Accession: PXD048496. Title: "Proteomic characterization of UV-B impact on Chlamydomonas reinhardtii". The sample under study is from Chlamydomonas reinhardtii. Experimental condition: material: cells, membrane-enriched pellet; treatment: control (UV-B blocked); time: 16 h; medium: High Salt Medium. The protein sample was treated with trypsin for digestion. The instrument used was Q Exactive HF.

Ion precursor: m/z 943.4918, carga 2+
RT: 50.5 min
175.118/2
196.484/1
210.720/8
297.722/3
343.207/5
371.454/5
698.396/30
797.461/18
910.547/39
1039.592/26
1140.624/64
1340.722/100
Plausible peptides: {"VGGFGQAETEIVLQNPAR": 0.90}
Modified residues: none; Formula: C82H132N24O27; Theoretical neutral mass: 1884.9694 Da; Precursor error: -0.2 ppm; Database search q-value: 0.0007; Protein: Cytochrome f (petA, P23577); Position in protein: 265-282; Taxon: Chlamydomonas reinhardtii; Neutral mass: 1884.969 Da; Peptide ends: one end was not made by the enzyme; Stretches of unproven order: V1-Q6, A7-E8, L13-N15, P16-A17
Peak annotations: 1340.72 is y12, 1140.62 is y10, 910.55 is y8, 698.40 is y6, 1039.59 is y9, 797.46 is y7, 343.21 is y3, 175.12 is y1